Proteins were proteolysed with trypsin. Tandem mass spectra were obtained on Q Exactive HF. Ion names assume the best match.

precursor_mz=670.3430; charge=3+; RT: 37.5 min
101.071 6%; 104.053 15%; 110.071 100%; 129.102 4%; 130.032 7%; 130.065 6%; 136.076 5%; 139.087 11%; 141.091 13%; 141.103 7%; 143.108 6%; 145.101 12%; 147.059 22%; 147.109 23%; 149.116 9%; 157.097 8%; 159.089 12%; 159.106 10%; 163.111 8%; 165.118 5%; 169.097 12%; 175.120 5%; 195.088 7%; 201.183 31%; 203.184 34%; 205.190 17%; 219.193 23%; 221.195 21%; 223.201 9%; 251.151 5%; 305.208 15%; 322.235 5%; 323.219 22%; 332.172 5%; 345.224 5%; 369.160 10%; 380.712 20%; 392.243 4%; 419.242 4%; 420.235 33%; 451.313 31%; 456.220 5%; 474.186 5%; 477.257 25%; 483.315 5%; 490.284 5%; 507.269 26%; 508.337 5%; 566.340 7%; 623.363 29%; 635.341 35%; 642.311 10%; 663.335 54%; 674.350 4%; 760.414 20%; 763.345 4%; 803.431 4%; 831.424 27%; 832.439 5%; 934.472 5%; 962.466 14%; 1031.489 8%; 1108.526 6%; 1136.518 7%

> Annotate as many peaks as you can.
104.053 imm M, 110.071 imm H, 159.089 imm W, 169.097 int(PA), 195.088 int(HG), 305.208 whole tag, 380.712 y_4++, 392.243 a_1, 420.235 b_1, 451.313 y_1, 477.257 b_2, 566.340 y_2, 623.363 y_3, 635.341 a_3, 663.335 b_3, 760.414 y_4, 803.431 a_5, 831.424 b_5, 934.472 a_6, 962.466 b_6, 1136.518 b_7

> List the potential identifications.
#1 [+304.2054]-DGWPAMC[+71.0371]IHGDK[+304.2054]: 90%